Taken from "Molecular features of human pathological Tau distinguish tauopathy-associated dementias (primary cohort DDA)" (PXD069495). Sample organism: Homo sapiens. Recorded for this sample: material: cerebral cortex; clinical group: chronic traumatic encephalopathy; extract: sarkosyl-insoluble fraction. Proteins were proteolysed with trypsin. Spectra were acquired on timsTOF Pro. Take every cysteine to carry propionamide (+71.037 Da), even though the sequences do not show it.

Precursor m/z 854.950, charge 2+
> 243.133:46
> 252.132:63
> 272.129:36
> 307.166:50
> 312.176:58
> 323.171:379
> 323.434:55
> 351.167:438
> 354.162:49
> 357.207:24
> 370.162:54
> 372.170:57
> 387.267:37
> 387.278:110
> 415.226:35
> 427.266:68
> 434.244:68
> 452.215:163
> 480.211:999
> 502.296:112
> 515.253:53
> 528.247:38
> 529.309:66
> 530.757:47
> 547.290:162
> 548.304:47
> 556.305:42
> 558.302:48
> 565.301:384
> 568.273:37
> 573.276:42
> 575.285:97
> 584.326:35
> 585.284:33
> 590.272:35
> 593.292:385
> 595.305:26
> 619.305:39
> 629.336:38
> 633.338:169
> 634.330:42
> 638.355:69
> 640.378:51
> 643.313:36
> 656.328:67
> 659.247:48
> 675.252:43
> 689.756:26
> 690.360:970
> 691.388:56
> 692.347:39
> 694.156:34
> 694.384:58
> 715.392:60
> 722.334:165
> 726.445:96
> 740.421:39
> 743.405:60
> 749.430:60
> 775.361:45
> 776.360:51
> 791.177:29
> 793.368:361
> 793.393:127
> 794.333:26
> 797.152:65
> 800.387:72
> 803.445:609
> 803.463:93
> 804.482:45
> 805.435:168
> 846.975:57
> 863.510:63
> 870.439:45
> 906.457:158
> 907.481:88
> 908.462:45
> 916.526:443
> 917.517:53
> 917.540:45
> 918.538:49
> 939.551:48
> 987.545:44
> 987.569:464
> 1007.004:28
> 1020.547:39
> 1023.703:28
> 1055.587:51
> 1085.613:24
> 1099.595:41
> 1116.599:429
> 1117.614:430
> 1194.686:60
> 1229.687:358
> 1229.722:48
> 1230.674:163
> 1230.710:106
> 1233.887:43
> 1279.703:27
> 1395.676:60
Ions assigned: y3 +LVR (387.267), y4 +D (502.296), y5 +M (633.338), y6 +G (690.360), y7 +L (803.445), y8 +L (916.526), y9 +A (987.569), y10 +E (1116.599), y11 +I (1229.687), y13^2+ +AE (715.392), b4 (351.167), b5 +E (480.211), b6 +I (593.292), b7 +E (722.334), b8 +A (793.368), b9 +L (906.457), y10-NH3 (1099.595), b6-H2O (575.285), b8-H2O (775.361), a3 (252.132), a4 (323.171), a5 (452.215), a6 (565.301), int(EI) (243.133)
Likeliest peptide: [-18.0106]-EPAAEIEALLGMDLVR
Est. probability: 75%
Alternative assignments: none